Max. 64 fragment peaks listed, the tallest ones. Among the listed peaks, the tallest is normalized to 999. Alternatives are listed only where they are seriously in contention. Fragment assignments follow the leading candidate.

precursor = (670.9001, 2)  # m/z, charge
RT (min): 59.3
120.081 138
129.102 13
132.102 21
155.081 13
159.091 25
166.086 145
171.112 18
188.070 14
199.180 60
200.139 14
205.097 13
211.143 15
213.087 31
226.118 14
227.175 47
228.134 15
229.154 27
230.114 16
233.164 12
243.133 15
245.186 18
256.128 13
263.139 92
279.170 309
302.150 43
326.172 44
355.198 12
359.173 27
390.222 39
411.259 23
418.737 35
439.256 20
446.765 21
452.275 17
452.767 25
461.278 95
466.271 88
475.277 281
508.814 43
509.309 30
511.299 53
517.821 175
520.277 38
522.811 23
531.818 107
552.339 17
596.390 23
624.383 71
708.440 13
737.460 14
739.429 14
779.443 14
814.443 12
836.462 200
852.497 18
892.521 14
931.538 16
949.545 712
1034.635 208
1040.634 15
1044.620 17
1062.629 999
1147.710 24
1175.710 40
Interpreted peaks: [(1062.629, "b10"), (949.545, "b9"), (279.170, "y2"), (475.277, "b9++"), (1034.635, "a10"), (836.462, "b8"), (166.086, "y1"), (120.081, "imm. F"), (531.818, "b10++"), (466.271, "b9-H2O++"), (624.383, "b6"), (199.180, "internal-LI-CO"), (511.299, "b5"), (227.175, "internal-LI"), (326.172, "internal-LPD"), (1175.710, "b11"), (418.737, "b8++"), (213.087, "internal-PD"), (522.811, "b10-H2O++"), (596.390, "a6"), (439.256, "internal-LPDL"), (552.339, "internal-PDLII"), (1044.620, "b10-H2O"), (931.538, "b9-H2O"), (211.143, "internal-LP"), (228.134, "a3"), (256.128, "b3"), (155.081, "b2"), (355.198, "b4")]
Assignment: GPTVRLPDLIIF - secure, 99%
Modified residues: none | Molecular formula: C64H105N15O16 | Calculated monoisotopic mass: 1339.7864 Da | Backbone bonds with an ion: 9 of 11 | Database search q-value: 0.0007 | Source protein: Small ribosomal subunit protein uS2m (MRPS2, Q9Y399) | Residues: 184-195 | Organism: Homo sapiens | Neutral mass: 1339.786 Da | Order not fixed by the main ion series: G1-P2, P7-D8

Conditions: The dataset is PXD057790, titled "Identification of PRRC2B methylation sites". Organism of origin: Homo sapiens. The sample: strain: HEK 293T; extract: chymotrypsin digest. Proteins were digested with chymotrypsin. Acquired on Q Exactive with HCD.